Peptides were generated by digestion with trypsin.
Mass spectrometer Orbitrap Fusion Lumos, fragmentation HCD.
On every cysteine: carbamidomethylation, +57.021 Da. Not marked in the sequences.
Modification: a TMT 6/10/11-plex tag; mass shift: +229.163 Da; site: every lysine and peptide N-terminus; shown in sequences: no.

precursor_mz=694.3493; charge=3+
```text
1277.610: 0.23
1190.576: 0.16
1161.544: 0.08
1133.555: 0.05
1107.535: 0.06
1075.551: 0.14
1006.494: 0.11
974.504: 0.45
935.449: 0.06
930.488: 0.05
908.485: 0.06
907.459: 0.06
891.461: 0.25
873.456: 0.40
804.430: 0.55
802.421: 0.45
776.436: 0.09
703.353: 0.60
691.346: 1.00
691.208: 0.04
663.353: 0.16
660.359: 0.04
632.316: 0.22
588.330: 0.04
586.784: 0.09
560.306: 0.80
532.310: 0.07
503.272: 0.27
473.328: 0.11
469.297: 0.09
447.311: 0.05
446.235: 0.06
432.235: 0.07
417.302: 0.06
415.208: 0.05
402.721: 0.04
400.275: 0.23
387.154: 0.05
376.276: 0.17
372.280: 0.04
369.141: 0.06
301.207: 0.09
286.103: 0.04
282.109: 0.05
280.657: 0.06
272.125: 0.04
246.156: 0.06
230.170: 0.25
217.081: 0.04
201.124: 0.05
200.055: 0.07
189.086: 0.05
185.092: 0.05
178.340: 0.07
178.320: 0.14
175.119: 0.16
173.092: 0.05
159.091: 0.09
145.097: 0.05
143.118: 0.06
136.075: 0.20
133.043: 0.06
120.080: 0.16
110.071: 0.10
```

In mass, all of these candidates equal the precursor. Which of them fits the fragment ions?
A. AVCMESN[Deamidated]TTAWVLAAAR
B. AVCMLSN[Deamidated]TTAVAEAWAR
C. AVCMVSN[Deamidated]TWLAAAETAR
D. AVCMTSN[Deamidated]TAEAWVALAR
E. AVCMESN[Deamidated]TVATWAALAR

Option B.

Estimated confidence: 99%
Peak labels: y1 = 175.12, y2 = 246.16, y3 = 432.24, y4 = 503.27, y5 = 632.32, y6 = 703.35, y7 = 802.42, y8 = 873.46, y9 = 974.50, y10 = 1075.55, y11 = 1190.58, y12 = 1277.61, b1 = 301.21, b2 = 400.28, b3 = 560.31, b4 = 691.35, b5 = 804.43, b6 = 891.46, b7 = 1006.49, b8 = 1107.54, y3-NH3 = 415.21, y11-H2O 2+ = 586.78, a2 = 372.28, a3 = 532.31, a4 = 663.35, a5 = 776.44, int. TA-CO = 145.10, int. TA = 173.09, int. N[Deamidated]T-CO = 189.09, int. LS = 201.12, int. N[Deamidated]T = 217.08, int. AEA = 272.13, imm(C(cam)) = 133.04, imm(W) = 159.09, whole tag = 230.17